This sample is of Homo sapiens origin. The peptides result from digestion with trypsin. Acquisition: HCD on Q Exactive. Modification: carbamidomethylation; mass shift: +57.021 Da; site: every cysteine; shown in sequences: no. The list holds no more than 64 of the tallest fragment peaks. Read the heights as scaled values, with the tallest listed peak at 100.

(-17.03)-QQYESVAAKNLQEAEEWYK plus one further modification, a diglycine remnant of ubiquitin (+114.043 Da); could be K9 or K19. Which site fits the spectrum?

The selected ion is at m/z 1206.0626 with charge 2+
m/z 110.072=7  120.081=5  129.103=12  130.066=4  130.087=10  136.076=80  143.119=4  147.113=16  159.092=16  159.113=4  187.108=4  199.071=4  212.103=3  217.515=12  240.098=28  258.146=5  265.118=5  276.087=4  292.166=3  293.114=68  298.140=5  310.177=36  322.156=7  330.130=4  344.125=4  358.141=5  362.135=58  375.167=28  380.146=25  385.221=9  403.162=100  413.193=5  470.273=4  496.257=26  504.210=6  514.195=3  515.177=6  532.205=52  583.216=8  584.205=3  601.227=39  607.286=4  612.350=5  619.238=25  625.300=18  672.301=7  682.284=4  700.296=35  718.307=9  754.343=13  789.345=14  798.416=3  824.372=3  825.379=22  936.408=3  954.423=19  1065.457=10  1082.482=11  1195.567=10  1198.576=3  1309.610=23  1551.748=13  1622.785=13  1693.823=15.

The signal assigned to y2 at 310.177, y3 at 496.257 and y6 at 825.379 is compatible with K9 and not with K19. The modification is located at K9, i.e. (-17.03)-QQYESVAAK(+114.04)NLQEAEEWYK.

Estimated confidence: 99%
Matched peaks:
147.113	y1
310.177	y2
496.257	y3
625.300	y4
754.343	y5
825.379	y6
954.423	y7
1082.482	y8
1195.567	y9
1309.610	y10
1551.748	y11
1622.785	y12
1693.823	y13
240.098	b2
403.162	b3
532.205	b4
619.238	b5
718.307	b6
789.345	b7
129.103	y1-18
130.087	y1-17
292.166	y2-18
607.286	y4-18
936.408	y7-18
1065.457	y8-17
514.195	b4-18
515.177	b4-17
601.227	b5-18
700.296	b6-18
212.103	a2
375.167	a3
504.210	a4
159.113	internal SV-28
187.108	internal SV
258.146	internal SVA
265.118	internal YE-28
293.114	internal YE
330.130	internal EAE
362.135	internal YES-18
380.146	internal YES
385.221	internal AAK(+114.04)
470.273	internal K(+114.04)NL
136.076	immonium Y
159.092	immonium W